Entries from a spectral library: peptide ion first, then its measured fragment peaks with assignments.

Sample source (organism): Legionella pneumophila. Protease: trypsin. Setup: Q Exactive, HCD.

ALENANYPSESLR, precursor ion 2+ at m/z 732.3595
    102.055  5 imm E
    110.072  5
    129.102  3
    147.113  4
    157.134  40 a2
    166.061  4
    173.092  4
    175.119  9 y1
    185.129  31 b2
    186.087  5 int(NA)
    200.139  3
    201.087  7
    204.134  12
    212.478  22
    216.098  5 int(EN-CO)
    223.155  3
    226.083  5 int(EN-H2O)
    234.124  3
    244.093  8 int(EN)
    251.150  14
    297.119  4 int(ENA-H2O)
    302.367  15
    314.171  4 b3
    315.130  6 int(ENA)
    329.116  5
    332.128  3
    350.219  3
    375.235  9 y3
    383.192  4
    400.255  43
    411.162  3
    411.187  4 b4-NH3
    426.173  4
    428.213  6 b4
    454.230  6
    482.225  4 b5-NH3
    499.252  12 b5
    499.324  6
    513.202  11
    514.205  19
    551.245  3
    568.273  4
    574.225  4
    591.310  8 y5
    596.268  4 b6-NH3
    626.253  4
    668.342  3
    670.352  5 y6-H2O
    688.363  100 y6
    714.310  3
    759.331  4 b7-NH3
    776.357  4 b7
    837.520  9
    851.426  33 y7
    948.441  4 y8-NH3
    965.469  41 y8
    1036.505  17 y9
    1047.594  4
    1113.441  3
    1150.549  21 y10
    1212.509  3
    1262.569  3 y11-NH3
    1279.592  11 y11
    1290.560  4
Est. probability: 0.99

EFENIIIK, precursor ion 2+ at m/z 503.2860
    102.055  28 a1
    110.072  4
    120.081  78 imm F
    129.102  24 y1-H2O
    130.086  36 y1-NH3
    133.086  5
    136.076  8
    147.113  70 y1
    166.086  29
    173.129  24
    175.119  4
    185.165  11
    186.092  8
    199.181  10 int(II-CO)
    200.140  6 int(NI-CO)
    201.124  11
    215.139  9
    226.082  7 int(EN-H2O)
    227.176  9 int(II)
    228.134  9 int(NI)
    231.113  100
    242.186  6 y2-H2O
    244.093  15 int(EN)
    249.123  33 a2
    259.108  26 b2-H2O
    260.197  48 y2
    277.118  5 b2
    299.062  11
    302.363  10
    311.171  5
    339.166  8 int(ENI-H2O)
    341.218  10 int(NII)
    357.177  16 int(ENI)
    373.281  35 y3
    388.150  8 b3-H2O
    412.219  6
    440.214  5
    452.250  6
    457.172  5
    470.261  9 int(ENII)
    474.199  5
    486.365  15 y4
    515.331  4
    527.246  4
    570.256  6
    583.382  4 y5-NH3
    587.283  8
    597.267  4
    600.408  28 y5
    612.337  5
    615.278  24 b5-H2O
    640.331  8
    644.374  5
    683.340  4
    709.353  6
    711.441  12 y6-H2O
    712.424  5 y6-NH3
    727.363  10
    729.451  32 y6
    740.419  7
    778.421  5
    792.433  7
    822.436  4
    858.469  4
Est. probability: 0.99

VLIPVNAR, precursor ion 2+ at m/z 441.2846
    120.081  4
    129.102  1
    136.076  2
    147.113  1
    169.134  3 int(PV-CO)
    175.119  4 y1
    183.149  1
    185.165  37 a2
    197.129  2 int(PV)
    199.181  5 int(LI-CO)
    212.824  4
    213.160  56 b2
    227.175  3 int(LI)
    233.165  1
    278.664  17 y5^2
    281.223  1
    302.366  3
    311.172  2 int(PVN)
    326.244  1 b3
    331.197  2
    335.206  1 y6^2
    343.173  2 y3-NH3
    360.199  5 y3
    382.209  2 int(PVNA)
    459.268  5 y4
    538.310  1
    539.294  4 y5-NH3
    542.294  3
    556.321  100 y5
    619.333  1
    655.377  2
    669.405  23 y6
    782.489  3 y7
Est. probability: 0.99

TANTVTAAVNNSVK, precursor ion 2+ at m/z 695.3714
    109.352  2
    109.589  2
    109.886  3
    119.748  2
    120.520  3
    122.983  3
    144.234  2
    144.603  3
    145.097  15 a2
    153.240  2
    153.305  2
    157.314  3
    173.092  12 b2
    174.829  2
    179.078  3
    184.141  2
    188.103  5 int(NT-CO)
    198.088  6 int(NT-H2O)
    201.123  4 int(TV)
    214.485  23
    214.492  21
    216.098  13 int(NT)
    263.712  3
    283.758  3
    287.135  15 b3
    297.156  10
    302.360  31
    302.371  8
    370.172  26 b4-H2O
    375.520  3
    388.182  15 b4
    416.244  3
    424.218  4
    441.247  4
    442.230  4
    451.231  3
    469.241  14 b5-H2O
    482.365  4
    487.252  4 b5
    530.984  3
    561.300  12 y5
    570.288  3 b6-H2O
    588.992  3
    653.022  3
    656.629  3
    660.369  12 y6
    731.406  25 y7
    802.442  21 y8
    903.490  100 y9
    1002.558  22 y10
    1099.532  3
    1103.610  4 y11
    1261.582  3
    1263.137  3
    1316.177  4
Est. probability: 0.99

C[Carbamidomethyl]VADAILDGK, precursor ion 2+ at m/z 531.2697
    101.071  4
    102.055  2
    110.072  7
    115.087  2
    120.081  8
    129.066  3
    129.102  9 y1-H2O
    130.086  2 y1-NH3
    133.043  11 a1
    136.076  11
    141.102  8
    143.118  2 int(VA-CO)
    147.113  7 y1
    157.134  3 int(AI-CO)
    159.076  4 int(AD-CO)
    161.038  4
    165.055  2
    169.097  7
    169.134  3
    171.113  3 int(VA)
    175.119  6
    182.081  5
    183.113  3
    185.129  3 int(AI)
    185.165  2
    186.087  3
    186.124  3 y2-H2O
    187.071  3 int(AD)
    187.090  5
    195.077  2
    197.129  3
    200.139  3
    201.124  3 int(LD-CO)
    204.134  13 y2
    212.103  2
    214.101  4
    215.085  12
    228.134  3
    229.118  2 int(LD)
    232.112  100 a2
    258.109  5 int(ADA)
    260.107  22 b2
    300.155  5 int(DAI)
    302.357  5
    302.369  7
    319.161  12 y3
    331.143  8 b3
    343.197  4
    371.192  4 int(ADAI)
    432.245  13 y4
    512.294  3
    528.266  2
    545.330  7 y5
    599.304  5
    616.366  11 y6
    640.353  2
    662.336  4
    711.392  3
    731.394  17 y7
    782.430  4
    784.423  4 y8-H2O
    802.431  39 y8
    832.472  3
    833.476  4
Est. probability: 0.99